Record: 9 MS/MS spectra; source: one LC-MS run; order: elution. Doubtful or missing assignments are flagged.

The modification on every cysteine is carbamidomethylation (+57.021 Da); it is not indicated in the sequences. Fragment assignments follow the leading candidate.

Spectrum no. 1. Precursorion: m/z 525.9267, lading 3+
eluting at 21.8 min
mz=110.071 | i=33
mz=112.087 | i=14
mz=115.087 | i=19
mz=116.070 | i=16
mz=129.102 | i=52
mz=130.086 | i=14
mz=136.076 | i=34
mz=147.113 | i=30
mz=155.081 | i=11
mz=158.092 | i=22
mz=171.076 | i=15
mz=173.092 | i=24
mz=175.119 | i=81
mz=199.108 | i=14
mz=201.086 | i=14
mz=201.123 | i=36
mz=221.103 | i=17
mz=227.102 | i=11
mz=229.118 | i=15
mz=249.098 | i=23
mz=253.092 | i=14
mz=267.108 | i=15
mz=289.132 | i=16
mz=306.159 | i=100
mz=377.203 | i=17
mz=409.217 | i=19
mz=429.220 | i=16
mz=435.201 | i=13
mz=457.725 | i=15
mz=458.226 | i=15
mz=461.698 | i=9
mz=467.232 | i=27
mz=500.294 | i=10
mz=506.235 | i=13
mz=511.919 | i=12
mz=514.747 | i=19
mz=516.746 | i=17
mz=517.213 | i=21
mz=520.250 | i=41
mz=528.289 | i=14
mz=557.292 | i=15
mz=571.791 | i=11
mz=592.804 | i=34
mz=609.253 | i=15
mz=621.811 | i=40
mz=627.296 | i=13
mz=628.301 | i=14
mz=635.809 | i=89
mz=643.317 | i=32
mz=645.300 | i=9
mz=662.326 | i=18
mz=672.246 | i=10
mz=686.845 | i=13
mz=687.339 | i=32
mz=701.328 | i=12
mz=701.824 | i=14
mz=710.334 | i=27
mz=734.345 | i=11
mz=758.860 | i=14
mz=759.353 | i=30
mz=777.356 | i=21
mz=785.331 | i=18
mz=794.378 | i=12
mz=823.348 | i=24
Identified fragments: [(175.119, "y(1) +R"), (306.159, "y(2) +M"), (435.201, "y(3) +E"), (662.326, "y(5) +NL"), (777.356, "y(6) +D"), (467.232, "y(7)^2+ +R"), (710.334, "y(12)^2+"), (158.092, "b(3)^2+ +RGT"), (429.220, "b(4) +N"), (528.289, "b(5) +V"), (643.317, "b(6) +D"), (457.725, "b(8)^2+ +RD"), (514.747, "b(9)^2+ +N"), (635.809, "b(11)^2+ +LE"), (701.328, "b(12)^2+ +M"), (289.132, "y(2)-NH3"), (645.300, "y(5)-NH3"), (458.226, "y(7)-H2O^2+"), (701.824, "y(12)-NH3^2+"), (506.235, "b(9)-NH3^2+"), (627.296, "b(11)-NH3^2+"), (500.294, "a(5)"), (520.250, "p-NH3^3+"), (112.087, "immonium R-NH3")]
Assignment: RGTNVDRDNLEMR
Estimated probability: 99%
Modifications: none
Precursor error: -0.0 ppm
Order not shown by the fragments: G2-T3

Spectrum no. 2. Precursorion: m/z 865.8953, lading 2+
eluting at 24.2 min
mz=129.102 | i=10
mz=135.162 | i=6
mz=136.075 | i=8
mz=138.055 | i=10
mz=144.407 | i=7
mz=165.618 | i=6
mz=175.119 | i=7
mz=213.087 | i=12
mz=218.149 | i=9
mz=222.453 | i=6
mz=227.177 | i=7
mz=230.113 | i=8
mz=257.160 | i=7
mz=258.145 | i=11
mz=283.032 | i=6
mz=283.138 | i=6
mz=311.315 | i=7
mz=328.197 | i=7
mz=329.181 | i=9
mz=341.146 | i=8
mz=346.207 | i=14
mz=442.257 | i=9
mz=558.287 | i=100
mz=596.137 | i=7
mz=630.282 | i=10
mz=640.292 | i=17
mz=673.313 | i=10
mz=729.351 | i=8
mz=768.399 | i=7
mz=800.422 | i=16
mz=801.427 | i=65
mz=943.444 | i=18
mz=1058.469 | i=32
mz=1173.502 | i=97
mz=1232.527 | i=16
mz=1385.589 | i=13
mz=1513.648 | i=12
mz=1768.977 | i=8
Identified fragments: [(218.149, "y(2) +AK"), (346.207, "y(3) +Q"), (558.287, "y(5) +PD"), (673.313, "y(6) +D"), (630.282, "b(6)"), (729.351, "b(7) +V"), (943.444, "b(9) +VD"), (1058.469, "b(10) +D"), (1173.502, "b(11) +D"), (1385.589, "b(13) +PD"), (1513.648, "b(14) +Q"), (129.102, "y(1)-H2O"), (328.197, "y(3)-H2O"), (329.181, "y(3)-NH3"), (213.087, "int. DP"), (341.146, "int. PDQ")]
Assignment: SRGAEEVVDDDPDQAK
Estimated probability: 90%
Modifications: none
Precursor error: +0.3 ppm
Order not shown by the fragments: S1-E6, V8-D9, P12-D13, A15-K16

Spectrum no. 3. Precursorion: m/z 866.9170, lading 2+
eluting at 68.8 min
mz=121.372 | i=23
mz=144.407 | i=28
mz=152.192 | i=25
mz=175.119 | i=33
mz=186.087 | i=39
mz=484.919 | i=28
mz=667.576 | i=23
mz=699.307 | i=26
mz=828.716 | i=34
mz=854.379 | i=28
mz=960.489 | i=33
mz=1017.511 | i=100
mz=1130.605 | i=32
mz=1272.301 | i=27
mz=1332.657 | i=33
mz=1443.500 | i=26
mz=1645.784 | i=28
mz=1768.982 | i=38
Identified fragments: [(175.119, "y(1) +R"), (960.489, "y(8)"), (1017.511, "y(9) +G"), (1130.605, "y(10) +I"), (1332.657, "y(12) +SD"), (186.087, "b(2) +NA")]
Assignment: NANTSDIGLECVGVQR
Estimated probability: 90%
Modifications: only the fixed ones
Precursor error: -0.9 ppm
Order not shown by the fragments: N1-A2, N3-T4, S5-D6, L9-Q15

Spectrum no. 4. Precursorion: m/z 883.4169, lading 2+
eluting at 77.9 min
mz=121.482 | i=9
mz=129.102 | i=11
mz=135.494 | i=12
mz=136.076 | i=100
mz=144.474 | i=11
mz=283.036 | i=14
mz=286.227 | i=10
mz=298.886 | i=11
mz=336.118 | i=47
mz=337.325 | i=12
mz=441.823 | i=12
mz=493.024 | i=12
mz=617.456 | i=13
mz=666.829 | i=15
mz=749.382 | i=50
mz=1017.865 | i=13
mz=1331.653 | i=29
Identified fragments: [(749.382, "y(6)"), (1331.653, "y(11)"), (336.118, "b(3) +DGY"), (129.102, "y(1)-H2O"), (136.076, "immonium Y")]
Assignment: DGYVPQEEVPVYENK
Estimated probability: 60%

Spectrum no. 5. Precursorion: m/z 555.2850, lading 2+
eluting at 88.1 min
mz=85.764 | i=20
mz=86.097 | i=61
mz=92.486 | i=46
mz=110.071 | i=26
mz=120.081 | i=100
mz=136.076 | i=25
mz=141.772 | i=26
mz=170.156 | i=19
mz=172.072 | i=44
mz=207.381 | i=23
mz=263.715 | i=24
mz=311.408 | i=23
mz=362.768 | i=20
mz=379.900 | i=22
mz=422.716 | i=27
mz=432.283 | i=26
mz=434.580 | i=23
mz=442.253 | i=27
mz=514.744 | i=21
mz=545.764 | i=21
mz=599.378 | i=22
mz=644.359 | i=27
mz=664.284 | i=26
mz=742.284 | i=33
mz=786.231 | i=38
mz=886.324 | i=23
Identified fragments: [(432.283, "y(4)"), (644.359, "y(6) +PD"), (172.072, "b(2) +NG"), (86.097, "immonium L/I"), (120.081, "immonium F")]
Assignment: NGFFPDTALK
Estimated probability: 90%
Modifications: none
Precursor error: +0.1 ppm
Order not shown by the fragments: N1-G2, P5-D6, T7-K10

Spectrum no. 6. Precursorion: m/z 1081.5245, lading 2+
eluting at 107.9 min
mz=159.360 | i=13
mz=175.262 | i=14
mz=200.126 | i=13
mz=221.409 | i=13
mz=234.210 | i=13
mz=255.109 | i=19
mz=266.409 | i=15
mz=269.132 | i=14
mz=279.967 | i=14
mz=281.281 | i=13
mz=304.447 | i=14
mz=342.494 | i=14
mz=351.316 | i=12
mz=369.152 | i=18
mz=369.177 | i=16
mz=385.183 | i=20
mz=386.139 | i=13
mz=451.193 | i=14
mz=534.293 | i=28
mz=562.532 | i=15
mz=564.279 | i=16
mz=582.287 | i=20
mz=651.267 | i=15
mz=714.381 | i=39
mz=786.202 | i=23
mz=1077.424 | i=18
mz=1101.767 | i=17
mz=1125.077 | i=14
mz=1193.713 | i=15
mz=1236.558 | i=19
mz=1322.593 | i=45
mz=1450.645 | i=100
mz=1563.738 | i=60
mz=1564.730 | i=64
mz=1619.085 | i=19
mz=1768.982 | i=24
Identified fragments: [(714.381, "y(5)"), (1322.593, "y(11)"), (1450.645, "y(13) +GA"), (1563.738, "y(14) +L"), (385.183, "b(4)"), (534.293, "y(4)-NH3"), (582.287, "b(6)-NH3"), (1564.730, "y(14) 13C")]
Assignment: VNGNTILGASGDYADYQYLK
Estimated probability: 90%
Modifications: none
Precursor error: +0.8 ppm
Order not shown by the fragments: V1-N4, T5-I6, G8-A9, S10-D15, Y16-K20

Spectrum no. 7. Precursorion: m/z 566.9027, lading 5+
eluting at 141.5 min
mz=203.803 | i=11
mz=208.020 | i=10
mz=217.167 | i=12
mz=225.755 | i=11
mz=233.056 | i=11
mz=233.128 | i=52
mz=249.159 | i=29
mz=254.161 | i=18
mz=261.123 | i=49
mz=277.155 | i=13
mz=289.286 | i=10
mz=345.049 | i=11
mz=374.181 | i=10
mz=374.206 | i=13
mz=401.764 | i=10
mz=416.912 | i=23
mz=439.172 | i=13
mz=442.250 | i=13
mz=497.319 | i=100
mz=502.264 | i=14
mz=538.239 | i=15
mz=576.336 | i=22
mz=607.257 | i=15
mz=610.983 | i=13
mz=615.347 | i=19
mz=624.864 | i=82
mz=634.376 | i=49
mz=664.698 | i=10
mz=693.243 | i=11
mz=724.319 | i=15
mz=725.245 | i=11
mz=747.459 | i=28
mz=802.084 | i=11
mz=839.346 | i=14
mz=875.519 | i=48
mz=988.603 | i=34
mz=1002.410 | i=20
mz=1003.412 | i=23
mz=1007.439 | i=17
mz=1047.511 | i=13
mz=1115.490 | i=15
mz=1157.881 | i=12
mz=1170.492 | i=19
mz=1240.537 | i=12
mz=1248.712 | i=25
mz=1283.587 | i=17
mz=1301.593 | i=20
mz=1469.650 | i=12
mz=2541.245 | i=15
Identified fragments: [(497.319, "y(4)"), (634.376, "y(5) +H"), (747.459, "y(6) +I"), (875.519, "y(7) +Q"), (988.603, "y(8) +I"), (576.336, "y(9)^2+ +Y"), (1248.712, "y(10) +P"), (624.864, "y(10)^2+"), (416.912, "y(10)^3+"), (1301.593, "b(10)"), (1283.587, "b(10)-H2O"), (233.128, "int. PY-CO"), (249.159, "int. IY-CO"), (254.161, "int. PR"), (261.123, "int. PY"), (277.155, "int. IY"), (374.206, "int. LPY"), (439.172, "int. HWD"), (502.264, "int. PYIQ"), (538.239, "int. DWVH"), (615.347, "int. PYIQI")]
Assignment: SVIYDWVHWDPALPYIQIHPRPK
Estimated probability: 90%
Modifications: none
Precursor error: +0.6 ppm
Order not shown by the fragments: S1-D10, P11-L13, P20-K23

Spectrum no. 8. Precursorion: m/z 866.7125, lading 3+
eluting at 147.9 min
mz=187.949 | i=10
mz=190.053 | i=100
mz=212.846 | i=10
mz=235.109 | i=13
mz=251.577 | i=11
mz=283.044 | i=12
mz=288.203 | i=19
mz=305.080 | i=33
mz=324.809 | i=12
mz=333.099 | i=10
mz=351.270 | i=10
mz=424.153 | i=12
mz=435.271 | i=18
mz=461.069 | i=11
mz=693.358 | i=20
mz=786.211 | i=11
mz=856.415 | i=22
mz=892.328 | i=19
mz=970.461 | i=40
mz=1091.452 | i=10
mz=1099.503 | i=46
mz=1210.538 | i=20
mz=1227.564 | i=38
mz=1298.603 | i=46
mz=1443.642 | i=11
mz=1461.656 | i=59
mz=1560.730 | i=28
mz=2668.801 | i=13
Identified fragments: [(288.203, "y(2) +LR"), (435.271, "y(3) +F"), (693.358, "y(5) +EE"), (856.415, "y(6) +Y"), (970.461, "y(7) +N"), (1099.503, "y(8) +E"), (1227.564, "y(9) +Q"), (1298.603, "y(10) +A"), (1461.656, "y(11) +Y"), (1560.730, "y(12) +V"), (190.053, "b(1) +[+42.0106]-M[+15.9949]"), (305.080, "b(2) +D"), (1210.538, "y(9)-NH3"), (1443.642, "y(11)-H2O"), (892.328, "b(7)-H2O"), (424.153, "a(3)"), (235.109, "int. YA")]
Assignment: [+42.0106]-M[+15.9949]DFNGTWQVYAQENYEEFLR
Estimated probability: 99%
Modifications: acetylation on the N-terminus and oxidation on M1
Precursor error: -0.5 ppm
Order not shown by the fragments: F3-Q8, L19-R20

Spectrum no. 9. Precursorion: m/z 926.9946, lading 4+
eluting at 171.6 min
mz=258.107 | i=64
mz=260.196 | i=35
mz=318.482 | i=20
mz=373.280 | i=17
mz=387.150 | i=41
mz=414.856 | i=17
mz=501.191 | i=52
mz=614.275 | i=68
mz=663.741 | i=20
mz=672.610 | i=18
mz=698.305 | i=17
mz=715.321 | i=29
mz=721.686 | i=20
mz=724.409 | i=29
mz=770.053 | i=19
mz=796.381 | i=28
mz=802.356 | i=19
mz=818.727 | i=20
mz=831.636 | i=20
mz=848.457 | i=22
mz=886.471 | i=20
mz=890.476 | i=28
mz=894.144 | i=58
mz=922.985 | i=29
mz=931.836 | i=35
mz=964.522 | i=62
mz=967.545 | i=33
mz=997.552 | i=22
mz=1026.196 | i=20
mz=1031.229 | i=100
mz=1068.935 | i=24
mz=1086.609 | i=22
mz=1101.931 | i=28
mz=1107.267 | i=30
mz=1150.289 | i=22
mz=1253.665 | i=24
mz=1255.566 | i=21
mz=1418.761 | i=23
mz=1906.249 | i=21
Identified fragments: [(260.196, "y(2) +LK"), (373.280, "y(3) +L"), (967.545, "y(9)"), (724.409, "y(19)^3+"), (964.522, "y(26)^3+"), (997.552, "y(27)^3+ +V"), (1031.229, "y(28)^3+ +T"), (1068.935, "y(29)^3+ +L"), (258.107, "b(2) +[+42.0106]-SQ"), (387.150, "b(3) +E"), (501.191, "b(4) +N"), (614.275, "b(5) +L"), (715.321, "b(6) +T"), (886.471, "y(16)-NH3^2+"), (698.305, "b(6)-NH3"), (796.381, "b(7)-H2O")]
Assignment: [+42.0106]-SQENLTVVLHAQGDLRLENRPVPEPGPDEVLLK
Estimated probability: 90%
Modifications: acetylation on the N-terminus
Precursor error: -1.1 ppm
Order not shown by the fragments: S1-Q2, V8-D14, L15-E24, P25-V30, L32-K33

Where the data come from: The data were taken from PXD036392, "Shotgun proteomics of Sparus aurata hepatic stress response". In terms of species, the sample is from Sparus aurata. Experimental condition: material: liver; trial: overcrowding; time: 54 days. For digestion, trypsin was used. The data come from Q Exactive.